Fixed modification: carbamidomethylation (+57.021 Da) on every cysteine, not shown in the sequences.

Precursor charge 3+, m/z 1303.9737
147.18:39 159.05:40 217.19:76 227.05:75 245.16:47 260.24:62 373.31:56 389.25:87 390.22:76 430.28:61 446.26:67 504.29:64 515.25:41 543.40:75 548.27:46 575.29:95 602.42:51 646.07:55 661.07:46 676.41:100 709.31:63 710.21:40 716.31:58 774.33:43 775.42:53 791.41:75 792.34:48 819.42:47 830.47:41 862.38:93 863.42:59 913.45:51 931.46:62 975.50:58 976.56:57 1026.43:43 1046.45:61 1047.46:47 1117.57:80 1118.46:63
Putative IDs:
#1 VICGITADTIM[Oxidation]LQPFPEYNAAQVDEAALADTEWLK: 90%
Modifications: oxidation on M11
Molecular formula: C174H269N41O57S2
Error: +3.6 ppm
Observed mass: 3908.899 Da
Order taken from the database: V1-C3, T6-T9, I10-E25
Interpreted peaks:
147.18	y1
159.05	Imm-W
260.24	y2
373.31	b3
430.28	b4
446.26	y3
543.40	b5
575.29	y4
676.41	y5
791.41	y6
792.34	y6 isotope
830.47	b8 or y15++
862.38	y7
863.42	y7 isotope
913.45	b9-H2O
931.46	b9
975.50	y8
1046.45	y9
1047.46	y9 isotope
1117.57	y10
1118.46	y10 isotope

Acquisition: Sample origin: Salmonella phage SPN3US. The sample: material: cells; medium: M9CA medium with glucose. The proteins had been digested by trypsin. Spectra were acquired on Orbitrap Fusion Lumos. Fragment tolerance: 0.5 m/z.